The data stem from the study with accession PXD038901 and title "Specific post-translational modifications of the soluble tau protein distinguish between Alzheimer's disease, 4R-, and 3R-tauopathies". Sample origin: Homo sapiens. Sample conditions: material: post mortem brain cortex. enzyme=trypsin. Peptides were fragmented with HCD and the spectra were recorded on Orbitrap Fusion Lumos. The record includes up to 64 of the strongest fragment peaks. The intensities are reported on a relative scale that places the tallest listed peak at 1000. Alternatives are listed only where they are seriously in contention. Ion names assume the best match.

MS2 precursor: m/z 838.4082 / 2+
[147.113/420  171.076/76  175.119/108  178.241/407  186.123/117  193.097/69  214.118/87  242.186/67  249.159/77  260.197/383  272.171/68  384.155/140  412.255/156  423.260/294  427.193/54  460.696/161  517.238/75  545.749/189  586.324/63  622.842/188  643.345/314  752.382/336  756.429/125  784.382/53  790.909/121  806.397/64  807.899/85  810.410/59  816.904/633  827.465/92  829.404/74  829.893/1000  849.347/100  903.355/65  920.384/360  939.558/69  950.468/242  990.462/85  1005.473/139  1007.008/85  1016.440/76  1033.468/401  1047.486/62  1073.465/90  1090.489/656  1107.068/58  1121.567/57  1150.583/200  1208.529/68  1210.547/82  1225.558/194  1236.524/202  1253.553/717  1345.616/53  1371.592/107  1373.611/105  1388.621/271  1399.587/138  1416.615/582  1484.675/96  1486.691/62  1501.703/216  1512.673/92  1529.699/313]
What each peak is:
y1+ +K: 147.11
y2+ +L: 260.20
y3+ +Y: 423.26
y4+ +Y: 586.32
y5+ +G: 643.35
y6+ +I: 756.43
y7+ +A: 827.47
y10++ +RNF: 622.84
y13++ +SGD: 752.38
b7+: 849.35
b8+ +A: 920.38
b8++: 460.70
b9+ +I: 1033.47
b9++: 517.24
b10+ +G: 1090.49
b10++: 545.75
b11+ +Y: 1253.55
b12+ +Y: 1416.62
b13+ +L: 1529.70
y2-H2O+: 242.19
b8-NH3+: 903.36
b9-NH3+: 1016.44
b10-NH3+: 1073.47
b11-NH3+: 1236.52
b12-NH3+: 1399.59
b13-NH3+: 1512.67
a9+: 1005.47
a11+: 1225.56
a12+: 1388.62
a13+: 1501.70
precursor-H2O++: 829.40
precursor-NH3++: 829.89
internal-GYY: 384.16
Top candidate: (+43.01)-ESGDRNFAIGYYLK [fairly confident]
Formula: C75H110N20O24
Precursor error: +1.0 ppm
Intensity explained: 70%
Cleavages seen: 9 of 13
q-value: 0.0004
Precursor neutral mass: 1674.802 Da
Residues whose order the peaks leave open: S2-D4, R5-F7